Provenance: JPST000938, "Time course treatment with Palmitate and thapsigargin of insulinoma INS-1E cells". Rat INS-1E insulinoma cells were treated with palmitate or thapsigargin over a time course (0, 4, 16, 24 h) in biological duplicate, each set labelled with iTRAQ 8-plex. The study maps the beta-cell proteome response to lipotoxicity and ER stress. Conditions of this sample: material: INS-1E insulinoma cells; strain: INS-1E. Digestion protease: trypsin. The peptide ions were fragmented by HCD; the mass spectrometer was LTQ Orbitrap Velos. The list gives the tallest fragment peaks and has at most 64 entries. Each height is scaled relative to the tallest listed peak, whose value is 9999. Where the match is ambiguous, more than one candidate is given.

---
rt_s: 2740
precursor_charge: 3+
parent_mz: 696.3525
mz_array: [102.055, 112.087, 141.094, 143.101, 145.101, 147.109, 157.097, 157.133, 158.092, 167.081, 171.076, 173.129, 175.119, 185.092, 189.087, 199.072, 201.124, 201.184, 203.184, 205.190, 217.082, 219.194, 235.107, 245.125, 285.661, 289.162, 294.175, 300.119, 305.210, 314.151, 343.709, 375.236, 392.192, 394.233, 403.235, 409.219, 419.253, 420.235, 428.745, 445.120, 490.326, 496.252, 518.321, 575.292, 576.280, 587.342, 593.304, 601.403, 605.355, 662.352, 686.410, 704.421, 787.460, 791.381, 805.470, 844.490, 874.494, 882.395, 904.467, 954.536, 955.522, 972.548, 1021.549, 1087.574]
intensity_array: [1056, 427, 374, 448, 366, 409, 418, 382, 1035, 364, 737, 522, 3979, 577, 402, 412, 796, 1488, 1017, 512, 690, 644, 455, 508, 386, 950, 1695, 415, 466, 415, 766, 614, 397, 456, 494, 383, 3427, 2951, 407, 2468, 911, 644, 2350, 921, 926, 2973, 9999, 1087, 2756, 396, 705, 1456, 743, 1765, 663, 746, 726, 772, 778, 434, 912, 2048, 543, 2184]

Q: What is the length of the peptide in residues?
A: Number of residues: 17.

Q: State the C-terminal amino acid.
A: Arginine (R).

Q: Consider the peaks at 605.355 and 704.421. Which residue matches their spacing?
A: Delta = 99.066; match: valine (V) (residue mass 99.068).

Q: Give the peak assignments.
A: 175.119 (y1), 409.219 (y3), 496.252 (y4), 593.304 (y5), 882.395 (y8), 419.253 (b1), 518.321 (b2), 605.355 (b3), 704.421 (b4), 805.470 (b5), 1021.549 (b7), 158.092 (y1-NH3), 245.125 (y2-NH3), 392.192 (y3-NH3), 575.292 (y5-H2O), 576.280 (y5-NH3), 587.342 (b3-H2O), 686.410 (b4-H2O), 787.460 (b5-H2O), 874.494 (b6-H2O), 490.326 (a2), 157.097 (int. PS-CO), 167.081 (int. PS-H2O), 171.076 (int. TS-H2O), 173.129 (int. VT-CO), 185.092 (int. PS), 189.087 (int. TS), 199.072 (int. SE-H2O), 201.124 (int. VT), 217.082 (int. SE), 235.107 (int. SF), 300.119 (int. SDP), 102.055 (immonium E), 112.087 (immonium R-NH3), 305.210 (tag ion)

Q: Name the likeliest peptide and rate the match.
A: (itraq8)-NVSVTSEALSSDPSFSR (99%)